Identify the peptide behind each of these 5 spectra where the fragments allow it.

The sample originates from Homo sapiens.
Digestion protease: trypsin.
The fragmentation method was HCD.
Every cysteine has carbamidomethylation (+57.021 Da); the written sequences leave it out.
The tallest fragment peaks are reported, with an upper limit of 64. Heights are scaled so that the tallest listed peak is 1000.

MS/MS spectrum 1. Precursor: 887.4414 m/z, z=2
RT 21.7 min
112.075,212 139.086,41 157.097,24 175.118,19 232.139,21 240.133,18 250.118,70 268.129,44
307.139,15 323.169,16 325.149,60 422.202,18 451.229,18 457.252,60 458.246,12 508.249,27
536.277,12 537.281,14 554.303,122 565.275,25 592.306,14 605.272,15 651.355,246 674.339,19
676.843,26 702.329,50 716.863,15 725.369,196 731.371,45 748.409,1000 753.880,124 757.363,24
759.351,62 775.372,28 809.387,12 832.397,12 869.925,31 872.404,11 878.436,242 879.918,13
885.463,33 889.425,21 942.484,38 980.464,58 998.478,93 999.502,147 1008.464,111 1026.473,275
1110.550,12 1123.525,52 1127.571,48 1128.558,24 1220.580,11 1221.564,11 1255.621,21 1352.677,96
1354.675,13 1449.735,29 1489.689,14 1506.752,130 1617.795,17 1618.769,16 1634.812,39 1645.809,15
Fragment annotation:
a1	112.08
y1	175.12
y2	232.14
a2	240.13
b2-H2O	250.12
b2	268.13
b3-H2O	307.14
int. PPQ	323.17
b3	325.15
b4	422.20
int. PPQQ	451.23
y4	457.25
int. PPQQG	508.25
y5-NH3	537.28
y5	554.30
int. PPQQGG	565.28
y6	651.36
y13 2+	676.84
y14-NH3 2+	716.86
y14 2+	725.37
y7	748.41
y15 2+	753.88
b7-H2O	757.36
b7	775.37
b8	832.40
precursor-H2O 2+	878.44
y8	885.46
y9	942.48
a10	998.48
y10	999.50
b10-H2O	1008.46
b10	1026.47
y11-NH3	1110.55
b11	1123.53
y11	1127.57
b12	1220.58
y12	1255.62
y13	1352.68
y14	1449.74
y15	1506.75
y16-NH3	1617.80
y16	1634.81
Best hit: (ac)-PQGPPQQGGHPPPPQGR (firm)
Mass error: -1.4 ppm | Residues whose order the peaks leave open: P14-Q15

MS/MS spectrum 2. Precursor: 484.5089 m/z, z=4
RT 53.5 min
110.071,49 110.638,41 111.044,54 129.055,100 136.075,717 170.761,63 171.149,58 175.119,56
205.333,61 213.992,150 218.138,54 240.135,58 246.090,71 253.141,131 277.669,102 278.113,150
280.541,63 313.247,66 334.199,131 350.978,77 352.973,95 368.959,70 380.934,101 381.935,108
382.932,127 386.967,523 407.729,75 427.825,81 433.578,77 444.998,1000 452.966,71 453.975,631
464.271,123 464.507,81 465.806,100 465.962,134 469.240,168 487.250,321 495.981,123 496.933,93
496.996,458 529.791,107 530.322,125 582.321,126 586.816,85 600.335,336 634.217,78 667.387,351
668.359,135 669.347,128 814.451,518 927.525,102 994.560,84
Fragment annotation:
immonium H	110.07
immonium Y	136.08
y1	175.12
b2-H2O	240.14
y5 2+	334.20
y6 2+	407.73
y7 2+	464.27
b11 3+	469.24
b4	487.25
y8 2+	529.79
y4	530.32
b5-H2O	582.32
y9 2+	586.82
b5	600.34
y5	667.39
y10 2+	668.36
y6	814.45
y7	927.53
Best hit: KEQTIYNMIFHELIR (firm)
Mass error: -1.0 ppm | Residues whose order the peaks leave open: K1-T4, E12-I14

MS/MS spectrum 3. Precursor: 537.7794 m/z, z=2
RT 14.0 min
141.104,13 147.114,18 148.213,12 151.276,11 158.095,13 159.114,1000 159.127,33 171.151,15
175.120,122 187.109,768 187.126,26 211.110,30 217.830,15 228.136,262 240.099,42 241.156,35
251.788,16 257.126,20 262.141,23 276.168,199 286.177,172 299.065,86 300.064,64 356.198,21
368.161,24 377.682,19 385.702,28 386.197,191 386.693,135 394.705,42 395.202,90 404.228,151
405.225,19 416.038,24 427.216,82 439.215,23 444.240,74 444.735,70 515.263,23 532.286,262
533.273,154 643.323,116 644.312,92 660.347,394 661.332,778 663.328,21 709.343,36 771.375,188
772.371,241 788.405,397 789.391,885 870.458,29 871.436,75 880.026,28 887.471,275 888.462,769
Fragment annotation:
y1-NH3	158.10
a2	159.11
y1	175.12
b2	187.11
int. VQ	228.14
int. QQ	257.13
y2	276.17
b3	286.18
int. VQQ	356.20
y6-H2O 2+	386.20
y6 2+	395.20
y3	404.23
y7 2+	444.74
y4-H2O	515.26
y4	533.27
y5-H2O	643.32
y5-NH3	644.31
y5	661.33
y6-H2O	771.38
y6-NH3	772.37
y6	789.39
y7-H2O	870.46
y7-NH3	871.44
y7	888.46
Best hit: SVVQQQ(deam)QTR (tentative) / SVVQQ(deam)QQTR (speculative)
The peaks do not settle the modification site.

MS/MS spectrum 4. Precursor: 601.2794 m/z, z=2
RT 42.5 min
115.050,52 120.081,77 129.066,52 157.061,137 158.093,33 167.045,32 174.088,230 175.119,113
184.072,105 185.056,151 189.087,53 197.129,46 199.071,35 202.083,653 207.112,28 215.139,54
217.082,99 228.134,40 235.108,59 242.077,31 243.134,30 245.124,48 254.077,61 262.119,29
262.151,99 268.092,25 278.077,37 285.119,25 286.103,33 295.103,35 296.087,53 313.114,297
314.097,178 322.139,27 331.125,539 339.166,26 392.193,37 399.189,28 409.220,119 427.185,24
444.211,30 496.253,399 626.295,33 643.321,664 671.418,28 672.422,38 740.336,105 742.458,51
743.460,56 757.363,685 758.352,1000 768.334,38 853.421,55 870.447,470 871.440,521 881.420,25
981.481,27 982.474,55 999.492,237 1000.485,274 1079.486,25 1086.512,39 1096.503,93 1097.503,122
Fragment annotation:
immonium F	120.08
y1-NH3	158.09
a2	174.09
y1	175.12
b2-H2O	184.07
b2-NH3	185.06
int. SE-CO	189.09
int. SE-H2O	199.07
b2	202.08
int. FS-CO	207.11
int. EI-CO	215.14
int. SE	217.08
int. FS	235.11
int. EI	243.13
y2-NH3	245.12
y2	262.15
b3-H2O	313.11
b3-NH3	314.10
int. SFS	322.14
b3	331.13
y3-NH3	392.19
y3	409.22
b4-NH3	427.19
b4	444.21
y4	496.25
y5-NH3	626.30
y5	643.32
y6-H2O	740.34
y6	758.35
y7-H2O	853.42
y7	871.44
y8-H2O	982.47
y8	1000.49
Best hit: NSEIN(deam)FSFSR (fair) / NSEINFSFSR as its M+1 isotope (speculative)
The 1 Da shift has two readings: isotope or deamidation.

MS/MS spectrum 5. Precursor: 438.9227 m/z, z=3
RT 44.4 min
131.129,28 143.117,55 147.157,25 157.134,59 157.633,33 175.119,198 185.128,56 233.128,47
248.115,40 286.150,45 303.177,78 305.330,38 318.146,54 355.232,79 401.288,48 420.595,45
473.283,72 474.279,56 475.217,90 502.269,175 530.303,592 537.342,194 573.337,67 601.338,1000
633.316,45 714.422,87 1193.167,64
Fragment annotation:
a2	157.13
y1	175.12
b2	185.13
y2-NH3	286.15
y2	303.18
int. VAM(ox)	318.15
b4	355.23
y4	473.28
b5	502.27
y5	530.30
b6-CH4SO	537.34
b6	601.34
b7	714.42
Best hit: LAVAM(ox)VLAGGIQR (firm)
Mass error: -2.0 ppm | Residues whose order the peaks leave open: L1-A2, V3-A4, G10-I11